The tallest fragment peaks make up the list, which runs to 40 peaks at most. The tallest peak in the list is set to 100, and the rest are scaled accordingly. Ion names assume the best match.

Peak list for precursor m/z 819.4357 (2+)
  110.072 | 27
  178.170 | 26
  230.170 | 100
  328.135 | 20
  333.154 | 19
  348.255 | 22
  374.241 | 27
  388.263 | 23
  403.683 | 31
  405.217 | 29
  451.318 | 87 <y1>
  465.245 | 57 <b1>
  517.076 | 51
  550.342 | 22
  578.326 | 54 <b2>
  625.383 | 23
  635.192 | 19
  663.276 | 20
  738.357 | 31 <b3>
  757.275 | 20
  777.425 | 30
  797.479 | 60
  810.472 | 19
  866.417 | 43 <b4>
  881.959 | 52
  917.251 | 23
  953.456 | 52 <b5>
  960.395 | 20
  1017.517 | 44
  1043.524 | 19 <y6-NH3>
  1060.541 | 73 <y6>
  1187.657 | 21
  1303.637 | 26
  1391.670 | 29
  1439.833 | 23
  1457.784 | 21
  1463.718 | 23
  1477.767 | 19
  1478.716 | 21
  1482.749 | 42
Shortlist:
* (tmtpro)-C(cam)LC(cam)QSYAK(tmtpro) 98%
PTMs: a TMTpro tag on the N-terminus, carbamidomethylation on C1, carbamidomethylation on C3 and a TMTpro tag on K8; Formula: C58[13C]14H118N14[15N]4O20S2; Mass error: +0.4 ppm; Bonds covered: 6 of 7; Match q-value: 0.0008; Protein match: Aspartate aminotransferase, mitochondrial (GOT2, P00505); Residues: 272-279; Neutral mass: 1636.857 Da; Peptide ends: one end was not made by the enzyme

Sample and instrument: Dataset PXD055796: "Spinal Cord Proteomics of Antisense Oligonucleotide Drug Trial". organism=Homo sapiens. Sample conditions: run type: fraction series; material: spinal cord tissue; extract: high-pH reversed-phase peptide fraction; fraction: 05. Digested with trypsin. The mass spectrometer used was Orbitrap Astral, with HCD as the fragmentation method.